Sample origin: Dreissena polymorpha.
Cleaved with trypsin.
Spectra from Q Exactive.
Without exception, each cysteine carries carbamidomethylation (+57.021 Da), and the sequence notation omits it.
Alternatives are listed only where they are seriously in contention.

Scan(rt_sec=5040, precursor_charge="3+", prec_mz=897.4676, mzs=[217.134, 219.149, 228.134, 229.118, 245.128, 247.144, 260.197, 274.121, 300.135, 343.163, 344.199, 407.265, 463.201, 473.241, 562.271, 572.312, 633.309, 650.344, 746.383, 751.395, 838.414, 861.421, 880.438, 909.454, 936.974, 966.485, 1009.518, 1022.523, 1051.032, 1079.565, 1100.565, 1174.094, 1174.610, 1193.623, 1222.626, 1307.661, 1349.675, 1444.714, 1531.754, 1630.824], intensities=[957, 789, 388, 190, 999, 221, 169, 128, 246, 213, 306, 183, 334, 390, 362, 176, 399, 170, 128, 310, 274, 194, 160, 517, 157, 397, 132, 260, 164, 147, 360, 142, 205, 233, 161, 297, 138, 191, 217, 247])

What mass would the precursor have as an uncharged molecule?
2689.381 Da, obtained as 3 × (m/z − 1.00728).

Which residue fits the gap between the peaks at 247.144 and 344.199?
Taking the difference yields 97.055, in agreement with proline (P), residue mass 97.053.

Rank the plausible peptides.
FVPFVEVLDLSHNNLSQTQDFLK 99%

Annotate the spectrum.
260.197,y2 +LK
407.265,y3 +F
650.344,y5 +QD
751.395,y6 +T
966.485,y8 +SQ
1079.565,y9 +L
1193.623,y10 +N
1307.661,y11 +N
1444.714,y12 +H
1531.754,y13 +S
880.438,y15 2+ +DL
936.974,y16 2+ +L
1051.032,y18 2+ +EV
1100.565,y19 2+ +V
1174.094,y20 2+ +F
1222.626,y21 2+ +P
247.144,b2 +FV
344.199,b3 +P
572.312,b5-H2O
219.149,a2
217.134,int(PF-CO)
228.134,int(NL)
229.118,int(VE)
245.128,int(PF)
473.241,int(PFVE)

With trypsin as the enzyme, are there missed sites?
No missed sites.

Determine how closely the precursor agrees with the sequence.
The computed m/z is 897.4657; the error is therefore +2.2 ppm.

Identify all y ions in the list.
y2, y3, y5, y6, y8, y9, y10, y11, y12, y13, y15, y16, y18, y19, y20 and y21.